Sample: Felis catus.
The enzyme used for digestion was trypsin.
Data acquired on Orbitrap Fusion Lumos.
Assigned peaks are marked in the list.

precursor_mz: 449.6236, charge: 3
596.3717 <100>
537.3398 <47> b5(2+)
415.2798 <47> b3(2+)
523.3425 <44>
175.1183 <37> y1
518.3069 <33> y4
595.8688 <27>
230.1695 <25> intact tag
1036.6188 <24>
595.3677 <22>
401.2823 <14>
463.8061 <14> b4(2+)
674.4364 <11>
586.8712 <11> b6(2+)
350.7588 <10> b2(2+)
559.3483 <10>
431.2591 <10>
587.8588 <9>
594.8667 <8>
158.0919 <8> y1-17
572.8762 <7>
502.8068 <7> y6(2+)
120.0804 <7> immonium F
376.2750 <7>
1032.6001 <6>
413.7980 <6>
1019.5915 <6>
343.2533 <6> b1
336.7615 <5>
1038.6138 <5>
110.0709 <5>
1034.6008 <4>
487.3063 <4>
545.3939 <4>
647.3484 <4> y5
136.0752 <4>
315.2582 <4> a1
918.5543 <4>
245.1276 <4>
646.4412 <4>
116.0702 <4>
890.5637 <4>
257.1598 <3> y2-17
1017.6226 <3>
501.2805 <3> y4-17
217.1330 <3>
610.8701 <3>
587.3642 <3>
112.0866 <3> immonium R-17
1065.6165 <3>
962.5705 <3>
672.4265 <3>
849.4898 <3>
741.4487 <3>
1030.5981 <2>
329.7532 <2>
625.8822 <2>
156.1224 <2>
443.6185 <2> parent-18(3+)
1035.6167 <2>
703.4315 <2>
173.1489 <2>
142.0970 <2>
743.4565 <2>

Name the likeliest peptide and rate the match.
[TMT6plex]-LK[TMT6plex]EPFVR 99%

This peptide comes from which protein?
Angiotensinogen (AGT, A0ABI7XUA2), residues 210 to 216.

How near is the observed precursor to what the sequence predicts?
A theoretical m/z of 449.6235 puts the error at +0.2 ppm.

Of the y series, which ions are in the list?
y1, y4, y5 and y6.